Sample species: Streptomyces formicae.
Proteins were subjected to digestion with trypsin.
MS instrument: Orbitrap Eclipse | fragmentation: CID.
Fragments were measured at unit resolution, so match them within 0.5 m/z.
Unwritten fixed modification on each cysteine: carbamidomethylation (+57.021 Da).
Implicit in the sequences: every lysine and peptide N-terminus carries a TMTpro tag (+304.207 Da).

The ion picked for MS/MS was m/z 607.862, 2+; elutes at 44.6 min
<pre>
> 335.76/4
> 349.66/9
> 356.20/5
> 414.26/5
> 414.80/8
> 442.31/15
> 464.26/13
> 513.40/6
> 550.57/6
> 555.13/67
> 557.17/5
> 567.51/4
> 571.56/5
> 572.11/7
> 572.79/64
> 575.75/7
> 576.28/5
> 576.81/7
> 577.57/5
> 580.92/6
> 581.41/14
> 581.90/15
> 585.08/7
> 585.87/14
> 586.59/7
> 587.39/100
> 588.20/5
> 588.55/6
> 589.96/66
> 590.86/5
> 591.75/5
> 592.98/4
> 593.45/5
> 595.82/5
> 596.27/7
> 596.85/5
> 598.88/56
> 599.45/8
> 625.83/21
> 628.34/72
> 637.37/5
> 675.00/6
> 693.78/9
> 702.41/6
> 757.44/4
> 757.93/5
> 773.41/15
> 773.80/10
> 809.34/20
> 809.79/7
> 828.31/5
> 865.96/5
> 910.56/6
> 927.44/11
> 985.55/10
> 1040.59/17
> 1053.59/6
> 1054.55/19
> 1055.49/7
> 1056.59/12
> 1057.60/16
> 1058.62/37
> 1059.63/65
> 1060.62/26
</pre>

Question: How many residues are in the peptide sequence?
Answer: The peptide has 8 residues.

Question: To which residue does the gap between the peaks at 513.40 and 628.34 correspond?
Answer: Observed 114.94, residue mass 115.03, matched to aspartate (D).

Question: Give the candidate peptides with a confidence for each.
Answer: HADTVVLR (prob. 98%)

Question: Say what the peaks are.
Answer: 587.39 (y5) | 702.41 (y6 +D) | 773.41 (y7 +A) | 442.31 (b1 +H) | 513.40 (b2 +A) | 628.34 (b3 +D) | 414.80 (b5++ +TV) | 927.44 (b6 +V) | 464.26 (b6++) | 1040.59 (b7 +L) | 414.26 (a1) | 598.88 (parent-H2O++) | 588.20 (y5 13C)

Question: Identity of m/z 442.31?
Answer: Assignment for m/z 442.31: b1, i.e. the first residue (H), charge 1+.

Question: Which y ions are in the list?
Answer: y5, y6 and y7.